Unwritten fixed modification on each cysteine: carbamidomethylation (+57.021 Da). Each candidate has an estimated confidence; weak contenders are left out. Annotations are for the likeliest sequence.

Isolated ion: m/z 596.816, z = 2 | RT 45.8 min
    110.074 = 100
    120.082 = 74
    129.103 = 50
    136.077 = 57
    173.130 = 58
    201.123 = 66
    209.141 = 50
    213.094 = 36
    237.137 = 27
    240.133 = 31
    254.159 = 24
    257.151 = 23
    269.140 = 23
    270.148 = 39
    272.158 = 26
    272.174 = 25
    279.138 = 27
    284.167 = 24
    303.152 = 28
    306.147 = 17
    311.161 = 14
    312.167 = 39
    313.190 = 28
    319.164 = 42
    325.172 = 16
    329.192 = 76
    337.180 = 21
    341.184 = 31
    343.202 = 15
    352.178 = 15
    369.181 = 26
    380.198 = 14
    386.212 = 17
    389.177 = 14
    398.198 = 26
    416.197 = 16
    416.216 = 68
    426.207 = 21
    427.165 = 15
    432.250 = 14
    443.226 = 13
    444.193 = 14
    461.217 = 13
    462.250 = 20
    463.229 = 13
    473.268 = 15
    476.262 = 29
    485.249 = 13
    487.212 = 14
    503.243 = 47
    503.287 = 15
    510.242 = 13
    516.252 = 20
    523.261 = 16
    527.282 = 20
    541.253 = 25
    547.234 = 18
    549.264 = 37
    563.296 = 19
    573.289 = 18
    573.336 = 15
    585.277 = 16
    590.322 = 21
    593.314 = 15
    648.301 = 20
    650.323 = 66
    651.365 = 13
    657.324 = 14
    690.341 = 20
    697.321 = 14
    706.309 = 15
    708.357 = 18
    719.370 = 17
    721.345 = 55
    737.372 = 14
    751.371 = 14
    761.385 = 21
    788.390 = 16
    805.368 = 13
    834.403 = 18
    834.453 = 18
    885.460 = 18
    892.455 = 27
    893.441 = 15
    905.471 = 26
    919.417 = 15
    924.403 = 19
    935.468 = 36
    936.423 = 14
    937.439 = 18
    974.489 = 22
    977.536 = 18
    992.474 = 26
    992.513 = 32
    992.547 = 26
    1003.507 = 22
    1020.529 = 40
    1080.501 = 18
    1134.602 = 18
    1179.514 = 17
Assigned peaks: y3+ 319.16, y4+ 416.22, y5+ 503.24, y6+ 650.32, y7+ 721.35, y9+ 905.47, y10+ 992.51, b2+ 201.12, y1-H2O+ 129.10, y4-H2O+ 398.20, y7-H2O++ 352.18, y10-H2O+ 974.49, b3-H2O+ 270.15, b4-H2O+ 341.18, a2+ 173.13, internal-AFS 306.15, internal-SALA 343.20, immonium F 120.08
Rank 1: SLSALAFSPDGK
ID confidence: firm, 99%
Modifications: none | Protein match: WD repeat-containing protein 62 (Wdr62, Q3U3T8) | Residues: 113-124 | Observed mass: 1191.617 Da | Order not shown by the fragments: S1-L2, A4-L5, D10-K12

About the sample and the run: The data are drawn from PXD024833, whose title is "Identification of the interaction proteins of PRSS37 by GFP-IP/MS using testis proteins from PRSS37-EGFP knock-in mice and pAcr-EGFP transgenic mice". The biological material was derived from Mus musculus. Recorded for this sample: material: testis; genotype: PRSS37-EGFP knock-in heterozygous; extract: anti-GFP immunoprecipitation. The proteins underwent trypsin digestion. What were the spectra measured on? TripleTOF 5600.